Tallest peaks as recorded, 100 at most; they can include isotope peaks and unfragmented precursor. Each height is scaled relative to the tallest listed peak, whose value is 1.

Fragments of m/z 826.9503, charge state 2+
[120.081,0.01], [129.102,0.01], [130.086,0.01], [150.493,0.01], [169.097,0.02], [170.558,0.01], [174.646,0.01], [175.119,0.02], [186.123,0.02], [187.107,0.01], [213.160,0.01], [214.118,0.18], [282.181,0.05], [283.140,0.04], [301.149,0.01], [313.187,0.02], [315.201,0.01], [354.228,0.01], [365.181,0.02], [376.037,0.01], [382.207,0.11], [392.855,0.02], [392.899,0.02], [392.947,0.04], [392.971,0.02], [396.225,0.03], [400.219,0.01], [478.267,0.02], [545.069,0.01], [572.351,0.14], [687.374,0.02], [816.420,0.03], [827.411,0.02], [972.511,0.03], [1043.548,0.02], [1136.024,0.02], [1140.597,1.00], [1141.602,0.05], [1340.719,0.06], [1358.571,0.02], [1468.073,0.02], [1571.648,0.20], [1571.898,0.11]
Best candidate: VNVSIPAGVEDGQVLR (0.99)
Chemical formula: C71H121N21O24 | Calculated monoisotopic mass: 1651.8893 Da | Precursor mass error: -2.0 ppm | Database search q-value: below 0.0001 | Measured neutral mass: 1651.886 Da | Residues whose order the peaks leave open: V1-N2, G8-V9, G12-L15
Annotation:
- y1, 175.119
- y5, 572.351
- y6, 687.374
- y7, 816.420
- y9, 972.511
- y10, 1043.548
- y11, 1140.597
- y13, 1340.719
- b2, 214.118
- b3, 313.187
- b4, 400.219
- b4-H2O, 382.207
- a2, 186.123
- internal-PA, 169.097
- internal-VS, 187.107
- internal-VL, 213.160
- internal-IPA, 282.181
- internal-NVS-H2O, 283.140
- internal-NVS, 301.149
- y11 M+1, 1141.602

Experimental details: Origin (species): Schistosoma mansoni. Reanalysis of shotgun proteomics data from dissected esophageal fragments of adult Schistosoma mansoni worms, aimed at characterising esophageal gland proteins (such as MEG proteins) as potential vaccine antigens. The original design compared esophageal fragments with the posterior male body as a reference proteome. Recorded for this sample: material: esophageal fragment of adult worm; time: adult, 45 days after mouse infection. Peptides were produced with trypsin as the protease. Run on Q Exactive HF.